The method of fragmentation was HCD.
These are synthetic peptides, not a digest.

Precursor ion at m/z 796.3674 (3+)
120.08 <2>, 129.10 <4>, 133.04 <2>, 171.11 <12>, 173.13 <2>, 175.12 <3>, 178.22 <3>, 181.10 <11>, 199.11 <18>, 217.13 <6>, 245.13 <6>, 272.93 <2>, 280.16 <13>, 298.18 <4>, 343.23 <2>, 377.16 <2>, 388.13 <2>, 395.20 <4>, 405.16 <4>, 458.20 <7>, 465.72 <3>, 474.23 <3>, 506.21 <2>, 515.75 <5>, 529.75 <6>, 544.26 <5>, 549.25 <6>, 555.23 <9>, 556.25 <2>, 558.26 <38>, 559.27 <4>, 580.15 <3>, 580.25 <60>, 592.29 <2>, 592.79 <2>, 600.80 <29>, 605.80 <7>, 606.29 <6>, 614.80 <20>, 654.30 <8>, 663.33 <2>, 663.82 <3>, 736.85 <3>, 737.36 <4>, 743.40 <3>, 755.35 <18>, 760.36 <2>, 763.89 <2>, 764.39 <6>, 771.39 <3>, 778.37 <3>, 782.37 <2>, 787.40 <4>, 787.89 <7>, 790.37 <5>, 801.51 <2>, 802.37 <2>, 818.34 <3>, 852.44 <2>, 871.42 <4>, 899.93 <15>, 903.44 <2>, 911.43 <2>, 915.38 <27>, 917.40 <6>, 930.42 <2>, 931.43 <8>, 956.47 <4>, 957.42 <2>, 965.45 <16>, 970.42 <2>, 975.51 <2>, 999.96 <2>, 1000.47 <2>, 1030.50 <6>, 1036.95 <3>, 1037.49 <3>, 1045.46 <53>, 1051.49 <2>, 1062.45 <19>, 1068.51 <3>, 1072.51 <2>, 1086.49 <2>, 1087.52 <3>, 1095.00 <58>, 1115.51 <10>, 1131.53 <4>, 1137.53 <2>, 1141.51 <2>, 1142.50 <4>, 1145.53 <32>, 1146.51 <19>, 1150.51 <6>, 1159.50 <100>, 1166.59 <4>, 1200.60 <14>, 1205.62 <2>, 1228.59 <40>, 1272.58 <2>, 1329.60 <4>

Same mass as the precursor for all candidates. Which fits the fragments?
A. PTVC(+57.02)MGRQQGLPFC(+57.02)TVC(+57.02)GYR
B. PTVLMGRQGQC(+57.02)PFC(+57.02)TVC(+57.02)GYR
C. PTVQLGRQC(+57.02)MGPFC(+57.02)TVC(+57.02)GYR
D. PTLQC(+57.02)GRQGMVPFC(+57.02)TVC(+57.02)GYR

Option A.

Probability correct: 99%
Fragment annotation:
- y1, 175.12
- y3, 395.20
- y4, 555.23
- y5, 654.30
- y6, 755.35
- y7, 915.38
- y8, 1062.45
- y9, 1159.50
- y9^2, 580.25
- y10, 1272.58
- y11, 1329.60
- y14^2, 871.42
- y15^2, 899.93
- y16^2, 965.45
- y17^2, 1045.46
- y18^2, 1095.00
- y19^2, 1145.53
- b2, 199.11
- b3, 298.18
- b4, 458.20
- b7, 802.37
- b8, 930.42
- b8^2, 465.72
- b9^2, 529.75
- b10, 1115.51
- b10^2, 558.26
- b11, 1228.59
- b11^2, 614.80
- b12^2, 663.33
- b13^2, 736.85
- y17-17^2, 1036.95
- y18-17^2, 1086.49
- b2-18, 181.10
- b3-18, 280.16
- b10-18^2, 549.25
- b11-18^2, 605.80
- b11-17^2, 606.29
- a2, 171.11
- a10, 1087.52
- a11, 1200.60
- precursor-18^3, 790.37
- internal PF-28, 217.13
- internal PF, 245.13
- internal PFC(+57.02), 405.16
- imm(F), 120.08
- imm(C(cam)), 133.04
- b13^2 isotope, 737.36